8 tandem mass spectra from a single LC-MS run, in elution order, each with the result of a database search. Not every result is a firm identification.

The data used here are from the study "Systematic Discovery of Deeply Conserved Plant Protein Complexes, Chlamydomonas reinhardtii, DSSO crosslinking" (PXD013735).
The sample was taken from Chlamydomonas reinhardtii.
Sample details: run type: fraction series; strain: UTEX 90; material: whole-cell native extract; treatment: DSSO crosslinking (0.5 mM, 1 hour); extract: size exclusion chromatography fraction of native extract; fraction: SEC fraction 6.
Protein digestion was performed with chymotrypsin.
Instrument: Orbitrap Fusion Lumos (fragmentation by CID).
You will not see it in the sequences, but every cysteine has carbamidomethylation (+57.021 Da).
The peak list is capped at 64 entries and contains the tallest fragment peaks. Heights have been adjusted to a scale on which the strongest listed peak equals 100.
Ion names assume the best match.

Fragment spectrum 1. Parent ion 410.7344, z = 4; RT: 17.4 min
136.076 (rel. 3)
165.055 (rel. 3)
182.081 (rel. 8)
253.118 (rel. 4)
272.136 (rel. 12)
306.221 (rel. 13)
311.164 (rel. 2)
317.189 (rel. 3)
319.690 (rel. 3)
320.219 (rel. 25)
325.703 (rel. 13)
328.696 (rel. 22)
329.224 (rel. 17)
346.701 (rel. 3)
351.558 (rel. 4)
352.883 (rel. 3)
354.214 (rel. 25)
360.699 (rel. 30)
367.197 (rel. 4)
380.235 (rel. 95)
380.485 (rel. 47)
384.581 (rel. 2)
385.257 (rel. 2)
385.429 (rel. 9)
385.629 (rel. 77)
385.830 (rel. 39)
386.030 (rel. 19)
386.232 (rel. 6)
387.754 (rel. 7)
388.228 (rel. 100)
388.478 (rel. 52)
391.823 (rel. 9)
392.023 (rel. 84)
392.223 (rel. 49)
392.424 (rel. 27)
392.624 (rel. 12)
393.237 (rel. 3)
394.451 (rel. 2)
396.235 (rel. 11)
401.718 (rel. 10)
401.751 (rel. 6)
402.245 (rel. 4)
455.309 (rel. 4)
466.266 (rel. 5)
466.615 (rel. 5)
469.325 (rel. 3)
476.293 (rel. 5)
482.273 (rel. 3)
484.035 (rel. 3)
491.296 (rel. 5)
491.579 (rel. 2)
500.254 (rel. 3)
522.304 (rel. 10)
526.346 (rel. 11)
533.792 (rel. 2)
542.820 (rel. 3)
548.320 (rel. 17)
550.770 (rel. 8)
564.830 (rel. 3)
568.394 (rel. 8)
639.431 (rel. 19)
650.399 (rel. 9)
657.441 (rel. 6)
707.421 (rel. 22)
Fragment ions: 182.081 -> y1 +Y, 367.197 -> y3 +GK, 466.266 -> y4 +V, 354.214 -> y6 2+ +QL, 482.273 -> y8 2+ +QQ, 319.690 -> y10 4+ +RR, 392.223 -> b9 3+, 136.076 -> Imm-Y
Sequences that fit:
#1 [Gln->pyro-Glu]-QRPRRQQQLVGKY - less likely, 30%

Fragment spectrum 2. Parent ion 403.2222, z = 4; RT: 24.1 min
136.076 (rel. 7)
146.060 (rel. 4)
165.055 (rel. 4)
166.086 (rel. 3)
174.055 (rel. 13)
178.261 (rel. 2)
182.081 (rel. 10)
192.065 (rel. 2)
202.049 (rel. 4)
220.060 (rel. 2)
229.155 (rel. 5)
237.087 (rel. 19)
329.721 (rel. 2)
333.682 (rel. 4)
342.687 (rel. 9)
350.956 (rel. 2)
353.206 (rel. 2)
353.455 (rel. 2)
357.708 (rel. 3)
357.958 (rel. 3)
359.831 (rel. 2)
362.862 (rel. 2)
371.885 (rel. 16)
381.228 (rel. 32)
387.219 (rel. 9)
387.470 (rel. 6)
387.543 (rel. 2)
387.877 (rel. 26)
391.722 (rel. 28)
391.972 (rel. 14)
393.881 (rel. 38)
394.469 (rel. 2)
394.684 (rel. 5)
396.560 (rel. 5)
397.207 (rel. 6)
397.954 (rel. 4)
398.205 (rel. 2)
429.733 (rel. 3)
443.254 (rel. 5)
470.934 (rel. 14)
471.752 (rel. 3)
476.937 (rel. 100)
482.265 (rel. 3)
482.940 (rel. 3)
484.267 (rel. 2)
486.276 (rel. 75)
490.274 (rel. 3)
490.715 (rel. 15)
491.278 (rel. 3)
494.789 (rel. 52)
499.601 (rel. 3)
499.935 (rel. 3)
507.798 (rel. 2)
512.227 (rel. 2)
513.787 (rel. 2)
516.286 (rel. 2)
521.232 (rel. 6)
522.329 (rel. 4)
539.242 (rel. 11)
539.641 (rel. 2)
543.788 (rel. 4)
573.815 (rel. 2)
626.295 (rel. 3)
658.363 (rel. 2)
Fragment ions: none made
Sequences that fit: no reliable match

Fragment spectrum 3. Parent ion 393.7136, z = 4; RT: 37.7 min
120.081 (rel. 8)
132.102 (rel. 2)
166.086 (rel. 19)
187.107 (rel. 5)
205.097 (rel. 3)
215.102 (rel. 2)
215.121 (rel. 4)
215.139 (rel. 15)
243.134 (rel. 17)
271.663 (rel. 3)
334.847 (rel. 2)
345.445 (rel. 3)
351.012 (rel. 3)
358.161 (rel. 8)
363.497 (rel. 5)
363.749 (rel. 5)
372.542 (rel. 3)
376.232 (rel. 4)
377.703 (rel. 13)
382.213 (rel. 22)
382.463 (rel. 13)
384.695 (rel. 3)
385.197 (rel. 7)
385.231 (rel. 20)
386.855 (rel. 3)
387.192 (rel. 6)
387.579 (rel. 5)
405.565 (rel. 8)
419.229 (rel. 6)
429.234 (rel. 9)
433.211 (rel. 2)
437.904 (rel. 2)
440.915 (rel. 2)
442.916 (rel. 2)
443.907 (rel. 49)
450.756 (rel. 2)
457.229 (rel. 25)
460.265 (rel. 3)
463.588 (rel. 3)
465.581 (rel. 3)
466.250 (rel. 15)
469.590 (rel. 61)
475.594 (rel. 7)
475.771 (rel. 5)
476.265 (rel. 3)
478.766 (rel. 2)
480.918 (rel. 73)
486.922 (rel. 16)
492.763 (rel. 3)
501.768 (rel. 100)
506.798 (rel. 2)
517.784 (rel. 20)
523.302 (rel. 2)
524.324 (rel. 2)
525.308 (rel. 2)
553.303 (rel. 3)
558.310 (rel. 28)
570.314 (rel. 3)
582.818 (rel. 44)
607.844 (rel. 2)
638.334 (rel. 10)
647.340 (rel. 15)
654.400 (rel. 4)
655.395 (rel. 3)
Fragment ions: 166.086 -> y1 +F, 466.250 -> y7 2+, 501.768 -> y8 2+ +A, 334.847 -> y8 3+, 558.310 -> y9 2+ +I, 372.542 -> y9 3+, 607.844 -> y10 2+ +V, 405.565 -> y10 3+, 443.907 -> y11 3+ +D, 486.922 -> y12 3+ +E, 243.134 -> b2 +LE, 358.161 -> b3 +D, 457.229 -> b4 +V, 570.314 -> b5 +I, 469.590 -> b12 3+, 215.139 -> a2, 429.234 -> a4, 187.107 -> int. DV-CO, 215.102 -> int. DV, 120.081 -> Imm-F
Sequences that fit:
#1 LEDVIAHKRCIAF - highly likely, 95%
PTMs: only the fixed ones | Formula: C70H114N20O19S | Source protein: Uncharacterized protein (CHLRE_13g568900v5, A8HS59)

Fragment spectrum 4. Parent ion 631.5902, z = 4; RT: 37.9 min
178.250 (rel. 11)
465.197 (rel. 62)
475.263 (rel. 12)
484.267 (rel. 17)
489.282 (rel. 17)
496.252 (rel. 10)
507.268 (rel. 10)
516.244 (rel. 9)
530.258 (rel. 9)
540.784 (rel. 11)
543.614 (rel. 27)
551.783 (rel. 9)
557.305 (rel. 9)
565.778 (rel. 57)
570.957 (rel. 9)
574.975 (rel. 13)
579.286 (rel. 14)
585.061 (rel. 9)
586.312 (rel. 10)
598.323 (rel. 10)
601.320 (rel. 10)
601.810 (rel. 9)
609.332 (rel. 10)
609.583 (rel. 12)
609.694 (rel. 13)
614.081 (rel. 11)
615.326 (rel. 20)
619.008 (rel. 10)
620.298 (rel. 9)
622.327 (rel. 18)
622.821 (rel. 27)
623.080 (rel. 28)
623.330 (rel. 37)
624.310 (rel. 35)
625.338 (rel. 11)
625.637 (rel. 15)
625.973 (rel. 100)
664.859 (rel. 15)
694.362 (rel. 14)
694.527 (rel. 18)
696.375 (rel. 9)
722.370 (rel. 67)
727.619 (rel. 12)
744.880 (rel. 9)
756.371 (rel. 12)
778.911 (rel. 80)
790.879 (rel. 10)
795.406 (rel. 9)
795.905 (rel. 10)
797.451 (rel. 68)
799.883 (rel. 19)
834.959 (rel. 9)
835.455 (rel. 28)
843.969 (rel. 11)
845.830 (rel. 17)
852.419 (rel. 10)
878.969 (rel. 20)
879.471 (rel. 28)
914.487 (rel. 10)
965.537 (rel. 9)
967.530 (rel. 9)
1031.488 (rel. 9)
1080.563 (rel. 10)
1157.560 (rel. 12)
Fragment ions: 615.326 -> y11 2+, 664.859 -> y12 2+ +V, 722.370 -> y13 2+ +D, 778.911 -> y14 2+ +L, 835.455 -> y15 2+ +L, 557.305 -> y15 3+, 878.969 -> y16 2+ +S, 586.312 -> y16 3+, 914.487 -> y17 2+ +A, 625.338 -> b6, 696.375 -> b7 +A, 967.530 -> b10 +ASL, 484.267 -> b10 2+, 598.323 -> b12 2+ +LD, 475.263 -> b10-H2O 2+, 879.471 -> y16 2+ M+1
Sequences that fit:
#1 APNRVSAASLLDVSTTTDKKGKTY - highly likely, 90%
PTMs: none | Formula: C108H183N31O38 | Source protein: Oxygen-evolving enhancer protein 2, chloroplastic (PSBP, P11471)

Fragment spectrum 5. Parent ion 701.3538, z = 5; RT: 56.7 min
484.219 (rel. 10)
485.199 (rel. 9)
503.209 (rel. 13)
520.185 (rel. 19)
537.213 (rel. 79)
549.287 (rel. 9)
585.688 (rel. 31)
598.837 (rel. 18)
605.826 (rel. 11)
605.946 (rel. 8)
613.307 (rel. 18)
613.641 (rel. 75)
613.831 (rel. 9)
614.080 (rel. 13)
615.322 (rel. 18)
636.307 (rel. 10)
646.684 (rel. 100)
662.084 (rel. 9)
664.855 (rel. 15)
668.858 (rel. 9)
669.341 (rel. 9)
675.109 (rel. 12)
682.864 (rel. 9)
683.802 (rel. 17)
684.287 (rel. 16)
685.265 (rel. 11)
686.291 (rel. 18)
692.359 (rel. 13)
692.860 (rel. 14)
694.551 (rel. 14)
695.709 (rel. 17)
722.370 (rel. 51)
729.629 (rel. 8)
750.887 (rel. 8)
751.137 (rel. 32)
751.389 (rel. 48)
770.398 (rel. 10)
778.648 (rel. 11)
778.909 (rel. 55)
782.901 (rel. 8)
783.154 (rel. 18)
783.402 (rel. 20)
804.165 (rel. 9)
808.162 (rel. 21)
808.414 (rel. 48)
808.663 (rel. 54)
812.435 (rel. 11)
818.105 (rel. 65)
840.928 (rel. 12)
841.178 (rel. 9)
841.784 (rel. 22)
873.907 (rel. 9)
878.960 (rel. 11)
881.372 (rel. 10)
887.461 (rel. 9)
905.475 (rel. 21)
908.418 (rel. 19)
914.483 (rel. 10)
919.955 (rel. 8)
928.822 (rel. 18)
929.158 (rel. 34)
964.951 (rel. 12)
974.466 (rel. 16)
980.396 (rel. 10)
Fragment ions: 615.322 -> y11 2+, 664.855 -> y12 2+ +V, 722.370 -> y13 2+ +D, 778.909 -> y14 2+ +L, 878.960 -> y16 2+ +SL, 914.483 -> y17 2+ +A, 695.709 -> y20 3+ +VSA, 818.105 -> y23 3+ +PNR, 841.784 -> y24 3+ +A, 928.822 -> y27 3+ +GGF, 503.209 -> b5, 980.396 -> b10, 873.907 -> b18 2+, 770.398 -> y14-NH3 2+, 905.475 -> y17-H2O 2+, 485.199 -> b5-H2O, 908.418 -> b19-H2O 2+, 964.951 -> b20-H2O 2+, 929.158 -> y27 3+ M+1
Sequences that fit:
#1 SGETQSEGGFAPNRVSAASLLDVSTTTDKKGKTY - highly likely, 90%
PTMs: none | Formula: C148H240N42O56 | Source protein: Oxygen-evolving enhancer protein 2, chloroplastic (PSBP, P11471)

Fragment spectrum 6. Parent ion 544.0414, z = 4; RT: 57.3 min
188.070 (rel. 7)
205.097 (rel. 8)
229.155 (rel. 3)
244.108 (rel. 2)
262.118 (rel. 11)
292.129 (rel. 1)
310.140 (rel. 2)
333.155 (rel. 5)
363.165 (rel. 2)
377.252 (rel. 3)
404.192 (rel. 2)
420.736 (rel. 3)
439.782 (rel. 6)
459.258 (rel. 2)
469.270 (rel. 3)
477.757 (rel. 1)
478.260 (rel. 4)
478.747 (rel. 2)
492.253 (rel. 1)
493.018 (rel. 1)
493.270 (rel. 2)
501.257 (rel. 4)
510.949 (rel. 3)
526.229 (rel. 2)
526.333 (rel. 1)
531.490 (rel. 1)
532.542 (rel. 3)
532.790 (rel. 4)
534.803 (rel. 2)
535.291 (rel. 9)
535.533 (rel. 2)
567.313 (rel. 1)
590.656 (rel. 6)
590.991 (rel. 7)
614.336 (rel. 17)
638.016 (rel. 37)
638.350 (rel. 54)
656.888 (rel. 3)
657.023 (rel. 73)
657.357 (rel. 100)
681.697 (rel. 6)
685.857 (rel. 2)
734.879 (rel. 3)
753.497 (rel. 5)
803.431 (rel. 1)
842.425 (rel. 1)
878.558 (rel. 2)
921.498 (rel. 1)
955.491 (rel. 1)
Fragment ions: 205.097 -> y1 +W, 262.118 -> y2 +G, 333.155 -> y3 +A, 404.192 -> y4 +A, 510.949 -> b13 3+, 590.656 -> b16 3+ +PAA, 614.336 -> b17 3+ +A, 638.016 -> b18 3+ +A, 657.023 -> b19 3+ +G, 244.108 -> y2-H2O, 590.991 -> b16 3+ M+1, 638.350 -> b18 3+ M+1, 657.357 -> b19 3+ M+1
Sequences that fit:
#1 KAEQAKLKPFYPEPAAAAGW - highly likely, 90%
PTMs: none | Formula: C103H153N25O27 | Source protein: Uncharacterized protein (CHLRE_02g079800v5, A0A2K3E0I6)

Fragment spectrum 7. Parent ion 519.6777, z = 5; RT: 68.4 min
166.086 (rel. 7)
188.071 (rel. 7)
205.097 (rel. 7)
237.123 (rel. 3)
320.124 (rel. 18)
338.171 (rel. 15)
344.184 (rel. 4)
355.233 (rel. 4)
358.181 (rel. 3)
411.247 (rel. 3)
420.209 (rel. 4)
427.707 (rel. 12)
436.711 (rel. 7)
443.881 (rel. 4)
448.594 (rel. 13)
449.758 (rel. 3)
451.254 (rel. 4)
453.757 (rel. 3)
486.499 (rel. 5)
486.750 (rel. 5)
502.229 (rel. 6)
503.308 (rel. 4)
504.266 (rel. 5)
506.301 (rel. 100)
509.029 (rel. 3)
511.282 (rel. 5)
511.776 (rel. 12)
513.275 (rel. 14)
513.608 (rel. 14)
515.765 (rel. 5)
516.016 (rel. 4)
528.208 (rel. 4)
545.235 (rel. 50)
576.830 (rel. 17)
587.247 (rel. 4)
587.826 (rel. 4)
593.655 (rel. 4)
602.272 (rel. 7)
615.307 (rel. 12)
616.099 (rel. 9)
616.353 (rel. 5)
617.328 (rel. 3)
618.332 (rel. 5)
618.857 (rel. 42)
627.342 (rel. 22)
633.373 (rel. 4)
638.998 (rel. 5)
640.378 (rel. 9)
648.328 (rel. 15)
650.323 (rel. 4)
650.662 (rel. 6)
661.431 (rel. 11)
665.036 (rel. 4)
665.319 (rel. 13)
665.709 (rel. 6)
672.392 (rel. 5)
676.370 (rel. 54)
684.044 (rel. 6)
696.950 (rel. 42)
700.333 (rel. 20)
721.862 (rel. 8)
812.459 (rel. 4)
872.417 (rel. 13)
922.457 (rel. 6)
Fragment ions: 166.086 -> y1 +F, 576.830 -> y9 2+, 633.373 -> y10 2+ +I, 593.655 -> y14 3+, 627.342 -> y15 3+ +T, 665.036 -> y16 3+ +I, 602.272 -> b5, 358.181 -> b6 2+ +I, 486.750 -> b8 2+ +TR, 665.319 -> b11 2+ +NEN, 443.881 -> b11 3+, 721.862 -> b12 2+ +I, 511.282 -> y8-H2O 2+, 511.776 -> y8-NH3 2+
Sequences that fit:
#1 CRDIGITRNENIIQLPRLEHF - highly likely, 90%
PTMs: only the fixed ones | Formula: C112H184N36O33S | Source protein: glutamine--tRNA ligase (CHLRE_14g614900v5, A0A2K3CXL9)

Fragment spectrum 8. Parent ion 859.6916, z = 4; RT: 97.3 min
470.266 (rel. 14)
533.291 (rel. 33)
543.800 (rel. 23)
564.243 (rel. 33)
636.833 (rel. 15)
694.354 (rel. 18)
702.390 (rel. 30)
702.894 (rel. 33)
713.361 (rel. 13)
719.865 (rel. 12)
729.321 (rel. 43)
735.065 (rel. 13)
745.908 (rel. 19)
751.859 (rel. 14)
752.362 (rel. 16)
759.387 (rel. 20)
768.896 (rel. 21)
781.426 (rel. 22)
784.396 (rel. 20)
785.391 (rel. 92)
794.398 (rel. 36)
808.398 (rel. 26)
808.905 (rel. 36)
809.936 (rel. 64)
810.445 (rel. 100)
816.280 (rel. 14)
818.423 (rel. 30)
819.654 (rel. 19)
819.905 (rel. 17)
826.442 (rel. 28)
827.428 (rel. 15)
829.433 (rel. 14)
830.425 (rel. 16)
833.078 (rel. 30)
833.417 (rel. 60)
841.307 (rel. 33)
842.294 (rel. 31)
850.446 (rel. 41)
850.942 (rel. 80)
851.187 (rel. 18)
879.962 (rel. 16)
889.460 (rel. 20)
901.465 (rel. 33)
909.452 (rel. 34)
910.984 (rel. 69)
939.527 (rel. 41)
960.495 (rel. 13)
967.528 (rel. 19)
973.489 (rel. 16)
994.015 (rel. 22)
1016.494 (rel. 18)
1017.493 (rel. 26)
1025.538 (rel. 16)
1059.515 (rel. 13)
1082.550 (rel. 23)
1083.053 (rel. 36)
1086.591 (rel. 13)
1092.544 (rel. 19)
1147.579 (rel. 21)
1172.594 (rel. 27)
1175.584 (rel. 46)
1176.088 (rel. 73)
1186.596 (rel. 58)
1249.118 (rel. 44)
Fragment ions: 702.390 -> y12 2+, 745.908 -> y13 2+ +S, 781.426 -> y14 2+ +A, 809.936 -> y15 2+ +G, 910.984 -> y17 2+ +TT, 967.528 -> y18 2+ +I, 1082.550 -> y20 2+ +DD, 1175.584 -> y22 2+ +GE, 1249.118 -> y23 2+ +F, 833.078 -> y23 3+, 713.361 -> b7, 826.442 -> b8 +L, 939.527 -> b9 +I, 470.266 -> b9 2+, 1086.591 -> b10 +F, 543.800 -> b10 2+, 636.833 -> b12 2+ +GE, 751.859 -> b14 2+ +DD, 808.398 -> b15 2+ +I, 909.452 -> b17 2+ +TT, 702.894 -> y12 2+ M+1, 752.362 -> b14 2+ M+1, 808.905 -> b15 2+ M+1, 810.445 -> y15 2+ M+1, 833.417 -> y23 3+ M+1, 1083.053 -> y20 2+ M+1, 1176.088 -> y22 2+ M+1
Sequences that fit:
#1 GGRIAEELIFGEDDITTGASGDFQQVTRIARL - highly likely, 90%
PTMs: none | Formula: C148H239N43O51 | Source protein: AAA+ ATPase domain-containing protein (CHLRE_12g485800v5, A8IL08)